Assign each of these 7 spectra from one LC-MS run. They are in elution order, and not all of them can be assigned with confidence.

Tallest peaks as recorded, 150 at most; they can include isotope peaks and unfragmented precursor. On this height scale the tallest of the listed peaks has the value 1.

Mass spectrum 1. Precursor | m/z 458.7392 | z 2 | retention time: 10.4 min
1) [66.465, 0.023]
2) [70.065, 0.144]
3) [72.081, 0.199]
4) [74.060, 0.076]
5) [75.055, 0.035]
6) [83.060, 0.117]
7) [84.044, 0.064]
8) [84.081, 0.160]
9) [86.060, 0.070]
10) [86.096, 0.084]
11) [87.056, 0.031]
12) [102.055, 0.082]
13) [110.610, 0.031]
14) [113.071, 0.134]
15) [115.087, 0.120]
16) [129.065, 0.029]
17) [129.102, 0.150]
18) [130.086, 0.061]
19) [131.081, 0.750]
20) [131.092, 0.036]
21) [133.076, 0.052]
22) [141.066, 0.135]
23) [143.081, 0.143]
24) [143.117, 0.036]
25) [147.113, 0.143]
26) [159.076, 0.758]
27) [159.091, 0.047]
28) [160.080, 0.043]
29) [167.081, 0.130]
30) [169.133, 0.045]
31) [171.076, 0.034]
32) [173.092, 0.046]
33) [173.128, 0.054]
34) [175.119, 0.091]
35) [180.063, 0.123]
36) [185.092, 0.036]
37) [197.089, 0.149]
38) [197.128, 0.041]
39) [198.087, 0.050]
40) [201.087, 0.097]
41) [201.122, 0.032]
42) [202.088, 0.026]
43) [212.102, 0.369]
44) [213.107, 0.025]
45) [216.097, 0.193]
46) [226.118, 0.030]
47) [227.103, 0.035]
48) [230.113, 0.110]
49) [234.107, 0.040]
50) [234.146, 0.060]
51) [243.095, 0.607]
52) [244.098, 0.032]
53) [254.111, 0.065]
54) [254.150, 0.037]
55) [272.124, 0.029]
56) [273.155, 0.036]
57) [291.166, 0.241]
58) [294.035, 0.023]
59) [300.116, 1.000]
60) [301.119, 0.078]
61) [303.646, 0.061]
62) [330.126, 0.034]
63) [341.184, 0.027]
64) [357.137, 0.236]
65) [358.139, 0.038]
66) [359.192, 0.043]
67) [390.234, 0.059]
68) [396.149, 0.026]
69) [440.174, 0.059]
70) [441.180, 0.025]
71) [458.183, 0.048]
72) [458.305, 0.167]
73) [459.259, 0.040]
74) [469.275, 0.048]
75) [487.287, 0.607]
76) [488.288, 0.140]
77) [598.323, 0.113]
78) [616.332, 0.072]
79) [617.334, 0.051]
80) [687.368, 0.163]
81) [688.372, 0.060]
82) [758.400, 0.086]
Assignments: 147.11 y1, 234.15 y2, 291.17 y3, 390.23 y4, 487.29 y5, 616.33 y6, 687.37 y7, 758.40 y8, 159.08 b2, 230.11 b3, 129.10 y1-H2O, 130.09 y1-NH3, 273.16 y3-H2O, 469.28 y5-H2O, 598.32 y6-H2O, 141.07 b2-H2O, 212.10 b3-H2O, 131.08 a2, 115.09 int AA-CO, 143.08 int AA, 169.13 int PV-CO, 173.09 int AE-CO, 197.13 int PV, 201.09 int AE, 227.10 int EP, 254.11 int AAE-H2O, 254.15 int PVG, 272.12 int AAE, 341.18 int PVGS, 70.07 imm. P, 72.08 imm. V, 84.04 imm. E-H2O, 84.08 imm. K-NH3, 102.06 imm. E, 160.08 b2 M+1, 213.11 b3-H2O M+1, 488.29 y5 M+1, 617.33 y6 M+1, 688.37 y7 M+1
Proposed sequence: ASAAEPVGSK (firm, 99%)
Monoisotopic mass: 915.4662 Da | Termini: one end was not made by the enzyme | Residues the ladder does not order: A1-S2

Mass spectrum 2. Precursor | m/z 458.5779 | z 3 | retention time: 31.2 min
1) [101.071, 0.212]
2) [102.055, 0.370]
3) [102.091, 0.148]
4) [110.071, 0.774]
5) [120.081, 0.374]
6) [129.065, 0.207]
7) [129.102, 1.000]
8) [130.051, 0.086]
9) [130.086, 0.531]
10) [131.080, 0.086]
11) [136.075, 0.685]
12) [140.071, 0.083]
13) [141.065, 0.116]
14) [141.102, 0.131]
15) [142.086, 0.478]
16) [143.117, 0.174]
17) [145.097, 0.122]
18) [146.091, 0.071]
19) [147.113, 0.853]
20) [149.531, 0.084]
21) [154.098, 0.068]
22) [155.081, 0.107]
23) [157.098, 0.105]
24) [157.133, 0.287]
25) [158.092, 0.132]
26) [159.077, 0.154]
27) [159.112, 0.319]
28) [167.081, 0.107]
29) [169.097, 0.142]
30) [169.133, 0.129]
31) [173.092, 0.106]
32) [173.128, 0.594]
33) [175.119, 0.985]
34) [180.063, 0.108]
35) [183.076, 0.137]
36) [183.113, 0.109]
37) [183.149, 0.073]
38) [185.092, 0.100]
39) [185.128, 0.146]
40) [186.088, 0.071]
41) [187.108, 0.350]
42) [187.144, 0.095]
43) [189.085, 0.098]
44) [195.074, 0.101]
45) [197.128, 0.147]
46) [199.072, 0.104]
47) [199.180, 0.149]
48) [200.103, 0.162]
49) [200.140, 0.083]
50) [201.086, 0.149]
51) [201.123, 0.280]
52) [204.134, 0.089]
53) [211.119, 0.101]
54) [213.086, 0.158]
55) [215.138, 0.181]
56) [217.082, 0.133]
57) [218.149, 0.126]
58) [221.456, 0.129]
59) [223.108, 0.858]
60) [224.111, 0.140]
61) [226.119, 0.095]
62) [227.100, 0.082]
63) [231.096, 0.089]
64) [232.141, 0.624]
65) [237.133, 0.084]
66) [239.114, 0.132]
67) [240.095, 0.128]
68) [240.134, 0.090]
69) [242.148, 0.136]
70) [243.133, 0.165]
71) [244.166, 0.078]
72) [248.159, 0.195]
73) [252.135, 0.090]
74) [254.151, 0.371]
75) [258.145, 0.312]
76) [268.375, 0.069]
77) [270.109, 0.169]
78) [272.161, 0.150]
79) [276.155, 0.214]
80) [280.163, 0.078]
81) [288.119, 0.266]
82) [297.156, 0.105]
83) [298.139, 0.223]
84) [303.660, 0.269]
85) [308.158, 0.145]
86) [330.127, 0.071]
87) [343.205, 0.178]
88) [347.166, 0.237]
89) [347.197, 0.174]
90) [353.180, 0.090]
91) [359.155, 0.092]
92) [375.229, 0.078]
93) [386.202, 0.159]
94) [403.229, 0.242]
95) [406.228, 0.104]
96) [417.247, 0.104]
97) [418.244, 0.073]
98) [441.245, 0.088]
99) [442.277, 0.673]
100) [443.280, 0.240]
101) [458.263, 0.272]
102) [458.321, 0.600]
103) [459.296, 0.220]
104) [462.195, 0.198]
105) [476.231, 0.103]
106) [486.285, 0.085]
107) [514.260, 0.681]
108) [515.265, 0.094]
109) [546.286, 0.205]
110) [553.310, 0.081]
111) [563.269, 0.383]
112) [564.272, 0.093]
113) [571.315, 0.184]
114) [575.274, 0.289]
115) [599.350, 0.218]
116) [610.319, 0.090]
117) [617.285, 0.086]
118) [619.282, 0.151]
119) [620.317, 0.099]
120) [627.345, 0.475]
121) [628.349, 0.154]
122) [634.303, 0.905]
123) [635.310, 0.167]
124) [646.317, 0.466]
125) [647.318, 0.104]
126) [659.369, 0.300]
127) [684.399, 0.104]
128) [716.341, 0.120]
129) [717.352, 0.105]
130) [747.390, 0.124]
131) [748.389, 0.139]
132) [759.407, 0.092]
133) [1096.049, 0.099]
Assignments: 147.11 y1, 276.16 y2, 347.20 y3, 476.23 y4, 563.27 y5, 634.30 y6, 747.39 y7, 386.20 b3, 514.26 b4, 627.35 b5, 129.10 y1-H2O, 130.09 y1-NH3, 258.15 y2-H2O, 617.29 y6-NH3, 297.16 b2-H2O, 298.14 b2-NH3, 185.09 b3-NH3++, 610.32 b5-NH3, 441.25 b8-NH3++, 159.11 a1, 599.35 a5, 254.15 int LAS-H2O, 270.11 int ASE-H2O, 272.16 int LAS, 288.12 int ASE, 330.13 int EAE, 359.16 int ASEA, 101.07 imm. Q, 102.06 imm. E, 515.27 b4 M+1, 564.27 y5 M+1, 628.35 b5 M+1, 635.31 y6 M+1
Proposed sequence: K(cm)QAQILASEAEK (fair, 75%)

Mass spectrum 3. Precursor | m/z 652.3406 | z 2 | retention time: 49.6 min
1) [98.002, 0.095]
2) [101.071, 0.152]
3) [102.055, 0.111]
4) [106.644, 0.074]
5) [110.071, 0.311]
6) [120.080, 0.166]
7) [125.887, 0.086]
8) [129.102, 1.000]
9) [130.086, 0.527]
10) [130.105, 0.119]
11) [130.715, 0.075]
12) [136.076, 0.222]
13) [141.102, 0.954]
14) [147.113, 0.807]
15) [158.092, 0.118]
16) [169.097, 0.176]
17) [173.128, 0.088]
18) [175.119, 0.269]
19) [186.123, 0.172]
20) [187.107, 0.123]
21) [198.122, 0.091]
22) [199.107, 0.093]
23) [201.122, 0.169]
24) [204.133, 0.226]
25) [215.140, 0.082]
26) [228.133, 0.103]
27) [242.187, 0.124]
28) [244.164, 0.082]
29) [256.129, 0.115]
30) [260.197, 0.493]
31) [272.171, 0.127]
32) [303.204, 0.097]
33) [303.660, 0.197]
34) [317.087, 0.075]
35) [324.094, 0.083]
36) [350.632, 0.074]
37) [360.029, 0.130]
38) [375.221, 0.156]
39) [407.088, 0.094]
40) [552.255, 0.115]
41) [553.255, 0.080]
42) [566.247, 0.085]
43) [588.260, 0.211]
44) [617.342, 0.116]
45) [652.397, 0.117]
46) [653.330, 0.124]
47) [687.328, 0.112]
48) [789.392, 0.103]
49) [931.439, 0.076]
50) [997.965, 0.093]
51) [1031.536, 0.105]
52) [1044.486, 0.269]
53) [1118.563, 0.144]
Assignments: 147.11 y1, 260.20 y2, 375.22 y3, 617.34 y5, 789.39 y7, 1031.54 y9, 1118.56 y10, 687.33 b6, 1044.49 b9, 129.10 y1-H2O, 130.09 y1-NH3, 242.19 y2-H2O, 256.13 b2-NH3, 102.06 imm. E, 130.11 y1-H2O M+1
Proposed sequence: K(cam)SLEGDLEDLK (good, 85%)
Monoisotopic mass: 1302.6667 Da | Residues the ladder does not order: L3-E4, G5-D6, L7-E8

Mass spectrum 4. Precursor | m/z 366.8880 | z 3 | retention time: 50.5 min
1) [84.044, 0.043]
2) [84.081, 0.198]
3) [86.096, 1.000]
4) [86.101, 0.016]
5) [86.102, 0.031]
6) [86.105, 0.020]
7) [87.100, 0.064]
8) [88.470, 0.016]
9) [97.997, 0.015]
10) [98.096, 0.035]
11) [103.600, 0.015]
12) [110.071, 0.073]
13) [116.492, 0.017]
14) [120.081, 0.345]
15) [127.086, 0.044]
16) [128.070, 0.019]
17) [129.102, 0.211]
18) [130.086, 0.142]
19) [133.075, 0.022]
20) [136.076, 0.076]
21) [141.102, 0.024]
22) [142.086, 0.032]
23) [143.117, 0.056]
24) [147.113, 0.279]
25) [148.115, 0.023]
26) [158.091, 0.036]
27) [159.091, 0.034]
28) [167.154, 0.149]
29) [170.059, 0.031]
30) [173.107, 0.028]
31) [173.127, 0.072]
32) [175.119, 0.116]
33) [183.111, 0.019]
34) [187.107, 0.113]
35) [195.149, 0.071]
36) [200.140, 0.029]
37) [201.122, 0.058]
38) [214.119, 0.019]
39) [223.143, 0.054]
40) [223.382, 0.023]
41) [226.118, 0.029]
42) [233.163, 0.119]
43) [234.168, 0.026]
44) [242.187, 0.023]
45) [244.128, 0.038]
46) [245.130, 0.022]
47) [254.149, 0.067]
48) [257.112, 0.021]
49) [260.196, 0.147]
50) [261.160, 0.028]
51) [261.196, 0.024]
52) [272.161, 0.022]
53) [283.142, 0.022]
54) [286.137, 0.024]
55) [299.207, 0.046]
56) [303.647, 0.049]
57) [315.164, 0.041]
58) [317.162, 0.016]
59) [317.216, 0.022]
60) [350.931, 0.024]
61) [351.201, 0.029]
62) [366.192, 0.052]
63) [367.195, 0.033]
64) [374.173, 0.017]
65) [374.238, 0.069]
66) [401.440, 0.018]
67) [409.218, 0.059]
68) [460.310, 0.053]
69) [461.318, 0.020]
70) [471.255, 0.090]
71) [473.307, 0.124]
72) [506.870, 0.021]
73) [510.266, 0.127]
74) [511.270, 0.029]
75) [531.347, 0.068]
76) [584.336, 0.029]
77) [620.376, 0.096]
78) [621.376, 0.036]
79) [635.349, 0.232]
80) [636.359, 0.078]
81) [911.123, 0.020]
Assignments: 147.11 y1, 260.20 y2, 460.31 y4, 531.35 y5, 244.13 b2, 315.16 b3, 471.26 b5, 129.10 y1-H2O, 130.09 y1-NH3, 242.19 y2-H2O, 226.12 b2-H2O, 254.15 int VGP, 272.16 int ASI, 84.08 imm. K-NH3, 86.10 imm. L/I, 148.12 y1 M+1, 461.32 y4 M+1
Proposed sequence: GK(cm)AVGPASILK (fair, 75%)

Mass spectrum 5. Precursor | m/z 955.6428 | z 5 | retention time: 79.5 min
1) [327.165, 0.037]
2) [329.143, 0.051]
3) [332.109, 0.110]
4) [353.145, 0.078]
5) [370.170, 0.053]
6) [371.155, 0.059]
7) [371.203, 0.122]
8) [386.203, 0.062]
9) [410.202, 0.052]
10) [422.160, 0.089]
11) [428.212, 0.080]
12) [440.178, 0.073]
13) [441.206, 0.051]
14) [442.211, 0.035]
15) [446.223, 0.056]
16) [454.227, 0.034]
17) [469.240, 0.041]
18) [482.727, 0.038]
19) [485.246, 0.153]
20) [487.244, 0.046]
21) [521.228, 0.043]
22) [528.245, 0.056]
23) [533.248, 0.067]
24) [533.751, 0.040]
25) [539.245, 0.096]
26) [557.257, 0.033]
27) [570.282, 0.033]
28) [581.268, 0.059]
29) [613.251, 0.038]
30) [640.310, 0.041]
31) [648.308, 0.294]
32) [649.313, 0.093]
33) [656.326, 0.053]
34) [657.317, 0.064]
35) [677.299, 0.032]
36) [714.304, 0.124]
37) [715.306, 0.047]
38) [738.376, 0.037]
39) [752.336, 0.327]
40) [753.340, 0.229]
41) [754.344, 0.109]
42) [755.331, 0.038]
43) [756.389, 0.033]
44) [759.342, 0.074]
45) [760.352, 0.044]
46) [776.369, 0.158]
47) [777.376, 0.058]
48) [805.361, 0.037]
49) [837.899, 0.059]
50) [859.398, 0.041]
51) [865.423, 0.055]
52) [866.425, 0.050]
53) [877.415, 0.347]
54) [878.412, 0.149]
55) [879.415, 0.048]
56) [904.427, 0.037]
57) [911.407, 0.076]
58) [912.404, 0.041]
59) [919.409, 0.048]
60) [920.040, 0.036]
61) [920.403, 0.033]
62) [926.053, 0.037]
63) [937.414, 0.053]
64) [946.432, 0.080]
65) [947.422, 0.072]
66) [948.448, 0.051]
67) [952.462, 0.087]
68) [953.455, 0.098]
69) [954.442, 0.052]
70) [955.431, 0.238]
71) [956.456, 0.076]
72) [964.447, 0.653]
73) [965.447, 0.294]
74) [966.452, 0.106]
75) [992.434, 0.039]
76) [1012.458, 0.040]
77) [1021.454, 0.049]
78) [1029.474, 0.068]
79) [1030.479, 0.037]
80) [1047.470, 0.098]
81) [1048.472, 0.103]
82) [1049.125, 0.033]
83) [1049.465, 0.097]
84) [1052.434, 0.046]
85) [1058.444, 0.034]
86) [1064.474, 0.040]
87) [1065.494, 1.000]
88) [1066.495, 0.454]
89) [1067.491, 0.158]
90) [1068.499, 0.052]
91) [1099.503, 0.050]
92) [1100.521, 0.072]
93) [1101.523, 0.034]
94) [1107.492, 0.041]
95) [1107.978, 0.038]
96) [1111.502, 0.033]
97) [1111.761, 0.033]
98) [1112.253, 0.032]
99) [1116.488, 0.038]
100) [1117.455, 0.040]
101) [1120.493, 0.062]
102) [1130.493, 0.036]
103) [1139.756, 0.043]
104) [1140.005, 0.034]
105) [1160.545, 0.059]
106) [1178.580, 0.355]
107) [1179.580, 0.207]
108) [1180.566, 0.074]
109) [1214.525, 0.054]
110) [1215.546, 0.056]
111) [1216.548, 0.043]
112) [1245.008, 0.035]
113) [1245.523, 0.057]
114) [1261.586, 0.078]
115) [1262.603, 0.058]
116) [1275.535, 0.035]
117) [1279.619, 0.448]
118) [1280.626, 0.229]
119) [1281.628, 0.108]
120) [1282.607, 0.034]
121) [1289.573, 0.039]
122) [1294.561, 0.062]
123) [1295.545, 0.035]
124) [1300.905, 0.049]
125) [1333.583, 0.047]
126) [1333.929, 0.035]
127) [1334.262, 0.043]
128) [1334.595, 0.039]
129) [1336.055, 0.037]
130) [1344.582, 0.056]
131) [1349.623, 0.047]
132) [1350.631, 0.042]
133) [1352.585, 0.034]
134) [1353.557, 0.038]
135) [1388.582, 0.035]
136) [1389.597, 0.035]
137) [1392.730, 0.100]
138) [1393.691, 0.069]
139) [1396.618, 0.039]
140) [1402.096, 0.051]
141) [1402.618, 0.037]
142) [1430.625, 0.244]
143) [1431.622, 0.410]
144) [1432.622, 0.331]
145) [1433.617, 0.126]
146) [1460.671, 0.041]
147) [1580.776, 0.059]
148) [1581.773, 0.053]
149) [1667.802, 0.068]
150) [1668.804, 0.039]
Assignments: 1065.49 y8, 533.25 y8++, 1178.58 y9, 752.34 y18+++, 1667.80 y27++, 1047.47 y8-H2O, 1048.47 y8-NH3, 581.27 y9-NH3++, 919.41 y14-H2O++, 755.33 b7-H2O, 533.75 y8++ M+1, 1066.50 y8 M+1, 1067.49 y8 M+2, 1068.50 y8 M+3, 1179.58 y9 M+1
Proposed sequence: C(cam)LSPDVTPC(cam)FC(cam)TINFTLEKSFEGNVFM(ox)YYGLSNFYQNHR isolated at M+2 (speculative, 30%)

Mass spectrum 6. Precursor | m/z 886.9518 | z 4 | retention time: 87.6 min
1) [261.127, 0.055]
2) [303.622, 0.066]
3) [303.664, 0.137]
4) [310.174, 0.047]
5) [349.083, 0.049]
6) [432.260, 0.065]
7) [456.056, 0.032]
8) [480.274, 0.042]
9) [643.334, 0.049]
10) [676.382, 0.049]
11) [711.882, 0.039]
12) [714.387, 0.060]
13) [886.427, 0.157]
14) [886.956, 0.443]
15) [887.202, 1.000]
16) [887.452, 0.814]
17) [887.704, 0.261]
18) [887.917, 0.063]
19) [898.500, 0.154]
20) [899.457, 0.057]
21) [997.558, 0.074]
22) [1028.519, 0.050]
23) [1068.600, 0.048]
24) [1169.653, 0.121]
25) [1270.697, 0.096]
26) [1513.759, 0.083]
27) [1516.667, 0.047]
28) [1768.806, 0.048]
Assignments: 310.17 y2, 480.27 y4, 643.33 y5, 714.39 y6, 898.50 y8, 997.56 y9, 1068.60 y10, 1169.65 y11, 1270.70 y12, 1513.76 y14, 676.38 y18+++
Proposed sequence: RSVMDATQIAGLN(deam)C(cam)LRLMNETTAVALAYGIYK (tentative, 55%); RSVMDATQIAGLNC(cam)LRLMN(deam)ETTAVALAYGIYK (speculative, 15%); RSVMDATQIAGLNC(cam)LRLMNETTAVALAYGIYK isolated at M+1 (speculative, 10%); RSVMDATQ(deam)IAGLNC(cam)LRLMNETTAVALAYGIYK (speculative, 10%)
The 1 Da shift has two readings: isotope or deamidation.

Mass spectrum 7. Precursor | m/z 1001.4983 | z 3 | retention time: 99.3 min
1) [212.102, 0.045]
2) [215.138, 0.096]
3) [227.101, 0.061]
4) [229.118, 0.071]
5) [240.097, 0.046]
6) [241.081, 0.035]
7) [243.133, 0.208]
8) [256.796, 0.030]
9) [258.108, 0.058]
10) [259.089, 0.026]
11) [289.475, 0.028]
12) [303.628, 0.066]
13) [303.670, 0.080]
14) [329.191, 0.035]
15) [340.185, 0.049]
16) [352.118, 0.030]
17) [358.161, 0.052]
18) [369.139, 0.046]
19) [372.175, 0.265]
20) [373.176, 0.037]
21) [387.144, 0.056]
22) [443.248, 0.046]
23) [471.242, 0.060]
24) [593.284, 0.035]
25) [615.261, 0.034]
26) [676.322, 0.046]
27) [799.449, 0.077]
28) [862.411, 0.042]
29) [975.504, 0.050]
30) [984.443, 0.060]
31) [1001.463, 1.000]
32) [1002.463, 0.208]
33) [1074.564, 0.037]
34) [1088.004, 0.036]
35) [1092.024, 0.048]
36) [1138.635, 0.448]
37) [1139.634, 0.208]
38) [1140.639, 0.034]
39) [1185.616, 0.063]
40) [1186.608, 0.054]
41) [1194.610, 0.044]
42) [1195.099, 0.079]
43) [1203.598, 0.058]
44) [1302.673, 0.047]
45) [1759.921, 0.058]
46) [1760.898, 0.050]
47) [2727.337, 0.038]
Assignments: 676.32 y6, 862.41 y7, 975.50 y8, 1074.56 y9, 1203.60 y10, 1302.67 y11, 1759.92 y15, 1194.61 y21++, 229.12 b2, 358.16 b3, 615.26 b5, 1185.62 y10-H2O, 340.19 int PEL
Proposed sequence: VEEQEPELTSTPNFVVEVIK(cm)NDDGKK (tentative, 40%)

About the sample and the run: The study's record names Caenorhabditis elegans and Homo sapiens. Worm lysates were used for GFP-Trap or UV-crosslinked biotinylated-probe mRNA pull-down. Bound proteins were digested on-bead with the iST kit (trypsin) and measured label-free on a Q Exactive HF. For digestion, trypsin was used. Acquired on Q Exactive HF with HCD.